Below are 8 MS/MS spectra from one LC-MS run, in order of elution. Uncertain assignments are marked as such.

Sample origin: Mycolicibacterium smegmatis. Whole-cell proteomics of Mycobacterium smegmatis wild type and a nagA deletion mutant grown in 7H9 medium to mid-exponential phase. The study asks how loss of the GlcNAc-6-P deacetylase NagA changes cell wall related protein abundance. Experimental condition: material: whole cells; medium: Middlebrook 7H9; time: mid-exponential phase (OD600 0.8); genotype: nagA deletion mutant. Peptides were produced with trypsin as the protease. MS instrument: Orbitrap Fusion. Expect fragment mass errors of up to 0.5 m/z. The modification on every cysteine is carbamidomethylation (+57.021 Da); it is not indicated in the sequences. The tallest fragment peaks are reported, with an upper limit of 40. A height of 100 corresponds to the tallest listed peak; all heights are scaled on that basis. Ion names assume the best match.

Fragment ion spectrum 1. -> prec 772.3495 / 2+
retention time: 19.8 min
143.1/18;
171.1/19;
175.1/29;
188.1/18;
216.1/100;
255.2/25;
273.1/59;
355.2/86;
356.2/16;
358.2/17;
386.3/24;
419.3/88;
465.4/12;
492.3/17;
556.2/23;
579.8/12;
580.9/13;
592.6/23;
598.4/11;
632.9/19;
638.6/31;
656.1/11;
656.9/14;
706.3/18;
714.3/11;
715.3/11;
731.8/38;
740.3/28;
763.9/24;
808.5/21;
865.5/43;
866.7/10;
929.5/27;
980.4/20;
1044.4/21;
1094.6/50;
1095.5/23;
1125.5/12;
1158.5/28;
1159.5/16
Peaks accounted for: 175.1 is y1, 188.1 is a2, 216.1 is b2, 255.2 is b3-18, 273.1 is b3, 358.2 is a4, 386.3 is b4, 419.3 is y3, 465.4 is y9^2+, 556.2 is y4, 579.8 is y11^2+, 598.4 is b6-17, 706.3 is y14-18^2+, 714.3 is y6, 715.3 is y14^2+, 929.5 is y9, 1044.4 is y10, 1125.5 is b12, 1158.5 is y11, 1159.5 is y11 13C
Sequence: NTGINDGGTSAHPM(ox)R (firm, 99%)
Chemical formula: C60H98N22O24S
Calculated mass: 1542.6845 Da
Protein's organism: Mycolicibacterium smegmatis
Measured neutral mass: 1542.684 Da

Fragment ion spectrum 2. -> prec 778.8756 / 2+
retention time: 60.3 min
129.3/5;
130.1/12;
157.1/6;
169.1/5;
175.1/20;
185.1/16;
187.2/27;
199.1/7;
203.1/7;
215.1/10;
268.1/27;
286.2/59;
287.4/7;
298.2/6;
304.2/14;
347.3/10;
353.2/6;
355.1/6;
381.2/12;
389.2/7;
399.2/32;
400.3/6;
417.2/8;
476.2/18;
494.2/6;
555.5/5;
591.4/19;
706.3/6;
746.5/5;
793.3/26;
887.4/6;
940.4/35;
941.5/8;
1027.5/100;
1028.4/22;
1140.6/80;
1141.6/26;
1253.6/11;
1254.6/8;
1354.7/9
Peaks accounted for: 157.1 is y1-18, 175.1 is y1 or a2, 185.1 is b2-18, 203.1 is b2, 286.2 is b3-18, 304.2 is b3, 347.3 is y3, 389.2 is a4, 399.2 is b4-18, 400.3 is b4-18 13C, 417.2 is b4, 476.2 is y4, 591.4 is y5, 706.3 is y6, 746.5 is b7-18, 793.3 is y7, 940.4 is y8, 941.5 is y8 13C, 1027.5 is y9, 1028.4 is y9 13C, 1140.6 is y10, 1141.6 is y10 13C, 1253.6 is y11, 1254.6 is y11 13C, 1354.7 is y12
Sequence: TTTIISFSDDETAR (firm, 99%)
Chemical formula: C65H105N17O27
Calculated mass: 1555.7366 Da
Measured neutral mass: 1555.737 Da

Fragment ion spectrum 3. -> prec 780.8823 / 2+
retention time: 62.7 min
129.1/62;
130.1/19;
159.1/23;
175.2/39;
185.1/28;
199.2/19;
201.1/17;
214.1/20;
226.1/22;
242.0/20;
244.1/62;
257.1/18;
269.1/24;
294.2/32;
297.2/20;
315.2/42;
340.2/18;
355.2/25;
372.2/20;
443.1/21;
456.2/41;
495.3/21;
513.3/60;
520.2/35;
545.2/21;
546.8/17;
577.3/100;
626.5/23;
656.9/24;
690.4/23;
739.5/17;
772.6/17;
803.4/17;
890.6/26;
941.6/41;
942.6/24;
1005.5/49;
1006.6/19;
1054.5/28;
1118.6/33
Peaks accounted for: 129.1 is y1-18, 159.1 is a2, 226.1 is b3-18, 244.1 is b3, 294.2 is y2, 297.2 is b4-18, 315.2 is b4, 443.1 is b5, 520.2 is y4, 577.3 is y5, 690.4 is y6, 803.4 is y7, 890.6 is y8, 1005.5 is y9, 1006.6 is y9 13C, 1118.6 is y10
Sequence: ADGAQIDSLLGPEM(ox)K (firm, 99%)
Chemical formula: C65H109N17O25S
Calculated mass: 1559.7501 Da
Protein's organism: Mycolicibacterium smegmatis
Measured neutral mass: 1559.750 Da

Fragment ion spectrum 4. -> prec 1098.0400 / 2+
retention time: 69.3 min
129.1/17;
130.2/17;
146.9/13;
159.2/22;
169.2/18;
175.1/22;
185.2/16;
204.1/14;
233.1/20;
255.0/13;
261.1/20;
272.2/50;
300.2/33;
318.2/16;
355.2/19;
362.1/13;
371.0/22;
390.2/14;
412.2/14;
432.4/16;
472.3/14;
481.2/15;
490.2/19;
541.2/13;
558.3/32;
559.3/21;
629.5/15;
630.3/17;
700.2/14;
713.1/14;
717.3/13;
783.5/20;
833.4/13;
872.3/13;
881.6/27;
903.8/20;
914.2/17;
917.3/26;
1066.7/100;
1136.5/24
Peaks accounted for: 129.1 is y1-18, 146.9 is y1 or a2, 159.2 is immonium W, 175.1 is b2, 204.1 is y2, 390.2 is y3, 472.3 is b5-18, 490.2 is b5, 541.2 is y5-17, 558.3 is y5, 629.5 is y6, 700.2 is b7-18 or y7, 713.1 is b14^2+, 917.3 is b9
Sequence: SSEADIDKALDAAHAAAPAWGK (good, 90%)
Chemical formula: C95H147N27O33
Calculated mass: 2194.0655 Da
Measured neutral mass: 2194.065 Da

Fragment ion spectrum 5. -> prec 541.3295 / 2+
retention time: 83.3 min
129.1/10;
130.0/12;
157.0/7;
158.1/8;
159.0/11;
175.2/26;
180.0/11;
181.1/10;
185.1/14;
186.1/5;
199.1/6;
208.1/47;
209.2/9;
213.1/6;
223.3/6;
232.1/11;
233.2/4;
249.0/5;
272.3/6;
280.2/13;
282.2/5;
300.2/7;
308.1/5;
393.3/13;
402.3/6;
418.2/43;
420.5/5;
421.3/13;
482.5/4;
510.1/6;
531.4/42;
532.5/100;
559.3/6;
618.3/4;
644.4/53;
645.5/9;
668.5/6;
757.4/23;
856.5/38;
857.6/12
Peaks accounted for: 157.0 is y1-18, 158.1 is y1-17, 159.0 is immonium W, 175.2 is y1, 208.1 is b2-18, 232.1 is y2, 308.1 is b3-17, 418.2 is y3, 421.3 is b4-17, 531.4 is y4, 532.5 is parent-18^2+, 644.4 is y5, 645.5 is y5 13C, 757.4 is y6, 856.5 is y7, 857.6 is y7 13C
Sequence: QPVLLIWGR (firm, 99%)
Chemical formula: C52H84N14O11
Calculated mass: 1080.6444 Da
Measured neutral mass: 1080.644 Da

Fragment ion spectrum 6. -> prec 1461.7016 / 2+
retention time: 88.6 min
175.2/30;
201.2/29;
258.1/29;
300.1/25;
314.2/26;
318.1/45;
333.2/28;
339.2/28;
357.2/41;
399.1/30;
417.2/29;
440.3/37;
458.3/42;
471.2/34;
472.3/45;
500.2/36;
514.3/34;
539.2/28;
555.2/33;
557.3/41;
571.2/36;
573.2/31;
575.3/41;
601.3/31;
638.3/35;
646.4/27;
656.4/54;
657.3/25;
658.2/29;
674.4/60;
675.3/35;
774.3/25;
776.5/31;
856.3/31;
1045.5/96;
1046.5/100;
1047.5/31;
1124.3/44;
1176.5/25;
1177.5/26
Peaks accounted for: 175.2 is a2, 300.1 is b3-18, 318.1 is b3, 333.2 is y3, 399.1 is b4-18, 417.2 is b4, 500.2 is b5-18, 557.3 is b6-18, 575.3 is b6, 646.4 is a7, 656.4 is b7-18, 657.3 is b7-18 13C, 674.4 is b7, 776.5 is y7, 1045.5 is y10, 1176.5 is y11
Sequence: TTDVTGVVTLPEGTEM(ox)VMPGDNTDISVK (fair, 80%); TTDVTGVVTLPEGTEMVM(ox)PGDNTDISVK (speculative, 10%)
Protein's organism: Mycolicibacterium smegmatis
Measured neutral mass: 2921.389 Da

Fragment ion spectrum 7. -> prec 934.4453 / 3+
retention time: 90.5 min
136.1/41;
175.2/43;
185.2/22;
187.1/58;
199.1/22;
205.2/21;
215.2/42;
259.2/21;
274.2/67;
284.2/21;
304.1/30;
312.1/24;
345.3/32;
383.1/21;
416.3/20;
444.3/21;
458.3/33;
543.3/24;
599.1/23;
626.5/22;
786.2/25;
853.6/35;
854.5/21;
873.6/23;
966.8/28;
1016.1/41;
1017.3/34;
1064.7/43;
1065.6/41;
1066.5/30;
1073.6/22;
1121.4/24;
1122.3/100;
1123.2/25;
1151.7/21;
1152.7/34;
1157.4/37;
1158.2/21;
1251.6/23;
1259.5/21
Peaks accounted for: 175.2 is y1, 187.1 is b2-18, 205.2 is b2, 304.1 is b3, 1259.5 is y10
Sequence: FGVVEGNTLTCNLHGWQWNLENGR (good, 90%)
Chemical formula: C123H181N37O37S
Calculated mass: 2800.3140 Da
Protein's organism: Mycolicibacterium smegmatis
Measured neutral mass: 2800.314 Da

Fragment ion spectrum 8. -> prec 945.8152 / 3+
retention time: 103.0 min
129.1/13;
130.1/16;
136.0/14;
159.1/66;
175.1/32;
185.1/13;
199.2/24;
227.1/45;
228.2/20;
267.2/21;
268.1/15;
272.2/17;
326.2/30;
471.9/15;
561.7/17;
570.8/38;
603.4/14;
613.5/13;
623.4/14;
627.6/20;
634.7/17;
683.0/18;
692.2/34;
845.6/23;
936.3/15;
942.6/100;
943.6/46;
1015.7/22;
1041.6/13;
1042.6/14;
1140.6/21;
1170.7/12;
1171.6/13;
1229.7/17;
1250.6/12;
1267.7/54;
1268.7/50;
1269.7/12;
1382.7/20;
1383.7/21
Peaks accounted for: 159.1 is immonium W, 175.1 is y1, 267.2 is b2, 272.2 is y2-18, 471.9 is y8^2+, 570.8 is b10^2+, 603.4 is y5, 623.4 is b5, 627.6 is b11^2+, 634.7 is y11^2+, 683.0 is b12-18^2+, 692.2 is b12^2+, 845.6 is y7, 942.6 is y8, 943.6 is y8 13C, 1041.6 is y9, 1140.6 is b10, 1170.7 is y10, 1267.7 is y11, 1268.7 is y11 13C, 1382.7 is b12, 1383.7 is b12 13C
Sequence: EHTVRPTDFGIEWPEVPELILSDR (firm, 99%)
Chemical formula: C128H195N33O40
Calculated mass: 2834.4239 Da
Protein's organism: Mycolicibacterium smegmatis
Measured neutral mass: 2834.424 Da